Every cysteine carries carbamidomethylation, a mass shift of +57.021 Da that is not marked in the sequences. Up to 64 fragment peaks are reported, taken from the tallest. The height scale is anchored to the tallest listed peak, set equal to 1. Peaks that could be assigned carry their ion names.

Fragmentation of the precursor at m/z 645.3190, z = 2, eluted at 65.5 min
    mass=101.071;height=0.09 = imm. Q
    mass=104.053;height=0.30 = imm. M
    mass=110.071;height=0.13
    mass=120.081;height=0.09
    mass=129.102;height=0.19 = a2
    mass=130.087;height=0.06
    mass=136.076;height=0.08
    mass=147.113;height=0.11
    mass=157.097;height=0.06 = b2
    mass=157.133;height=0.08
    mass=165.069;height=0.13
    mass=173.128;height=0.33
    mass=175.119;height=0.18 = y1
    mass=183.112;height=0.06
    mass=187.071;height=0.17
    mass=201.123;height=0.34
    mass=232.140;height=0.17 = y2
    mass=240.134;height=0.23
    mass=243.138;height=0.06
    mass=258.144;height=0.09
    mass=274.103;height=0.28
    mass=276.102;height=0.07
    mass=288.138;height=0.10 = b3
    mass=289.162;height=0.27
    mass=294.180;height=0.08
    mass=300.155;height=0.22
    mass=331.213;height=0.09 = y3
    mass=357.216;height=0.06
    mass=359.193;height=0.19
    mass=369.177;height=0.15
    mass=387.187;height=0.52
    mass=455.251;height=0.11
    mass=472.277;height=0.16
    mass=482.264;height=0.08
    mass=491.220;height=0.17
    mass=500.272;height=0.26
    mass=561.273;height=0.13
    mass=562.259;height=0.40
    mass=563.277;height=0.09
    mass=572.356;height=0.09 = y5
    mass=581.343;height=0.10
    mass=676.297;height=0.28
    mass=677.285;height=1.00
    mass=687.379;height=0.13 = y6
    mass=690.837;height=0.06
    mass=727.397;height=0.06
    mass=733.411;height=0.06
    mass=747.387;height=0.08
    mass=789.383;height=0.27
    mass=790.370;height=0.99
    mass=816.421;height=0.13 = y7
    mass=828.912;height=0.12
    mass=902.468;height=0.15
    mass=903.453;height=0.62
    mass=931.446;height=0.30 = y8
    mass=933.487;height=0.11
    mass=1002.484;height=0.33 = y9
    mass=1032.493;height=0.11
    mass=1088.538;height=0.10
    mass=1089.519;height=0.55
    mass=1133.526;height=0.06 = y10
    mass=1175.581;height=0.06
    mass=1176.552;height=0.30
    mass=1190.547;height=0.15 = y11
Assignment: VGMADEDQIVGR - 90%
Bond coverage: 10 of 11
Order taken from the database: Q8-I9

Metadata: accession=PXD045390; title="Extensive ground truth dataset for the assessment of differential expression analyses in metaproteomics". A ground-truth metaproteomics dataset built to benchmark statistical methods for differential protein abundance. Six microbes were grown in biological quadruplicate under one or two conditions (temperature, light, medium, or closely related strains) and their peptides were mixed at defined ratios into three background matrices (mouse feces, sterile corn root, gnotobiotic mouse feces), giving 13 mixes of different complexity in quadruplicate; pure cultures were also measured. Proteolysis: trypsin. Instrument used: Orbitrap Exploris 480. Fragmentation used: HCD.